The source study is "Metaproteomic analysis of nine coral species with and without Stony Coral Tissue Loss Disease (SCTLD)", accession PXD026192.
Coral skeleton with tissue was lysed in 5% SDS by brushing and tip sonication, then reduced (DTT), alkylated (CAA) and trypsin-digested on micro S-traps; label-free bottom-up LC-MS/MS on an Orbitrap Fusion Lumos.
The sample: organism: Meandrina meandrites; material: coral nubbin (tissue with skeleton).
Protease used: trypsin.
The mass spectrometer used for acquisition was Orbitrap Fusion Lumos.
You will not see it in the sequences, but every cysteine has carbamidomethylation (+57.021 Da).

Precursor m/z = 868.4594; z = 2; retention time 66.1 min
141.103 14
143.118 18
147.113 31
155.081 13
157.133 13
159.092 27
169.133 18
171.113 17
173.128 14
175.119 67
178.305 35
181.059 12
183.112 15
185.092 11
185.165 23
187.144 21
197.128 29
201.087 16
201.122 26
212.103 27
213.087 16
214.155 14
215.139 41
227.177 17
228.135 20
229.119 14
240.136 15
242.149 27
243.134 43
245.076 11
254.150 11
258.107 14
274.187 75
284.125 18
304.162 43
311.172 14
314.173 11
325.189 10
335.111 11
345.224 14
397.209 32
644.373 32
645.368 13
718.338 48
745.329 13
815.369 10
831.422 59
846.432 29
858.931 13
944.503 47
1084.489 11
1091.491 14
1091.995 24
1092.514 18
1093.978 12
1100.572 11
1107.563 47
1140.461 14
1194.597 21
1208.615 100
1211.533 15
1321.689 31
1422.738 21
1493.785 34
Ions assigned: 175.119 [y1] | 304.162 [y2] | 718.338 [y6] | 831.422 [y7] | 944.503 [y8] | 1107.563 [y9] | 1208.615 [y10] | 1321.689 [y11] | 1422.738 [y12] | 1493.785 [y13] | 243.134 [b2] | 314.173 [b3] | 397.209 [b4-H2O] | 215.139 [a2] | 143.118 [int IG-CO] | 171.113 [int IG] | 201.087 [int EA] | 201.122 [int LD-CO] | 227.177 [int II] | 229.119 [int LD] | 245.076 [int DE]
First choice: IEATITYIIGELDER, probability 99%
Mods: none; Formula: C77H126N18O27; Calculated monoisotopic mass: 1734.9040 Da; Precursor mass error: +0.2 ppm; Intensity explained: 48%; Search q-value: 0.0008; Precursor neutral mass: 1734.904 Da; Order not fixed by the main ion series: I1-E2, G10-D13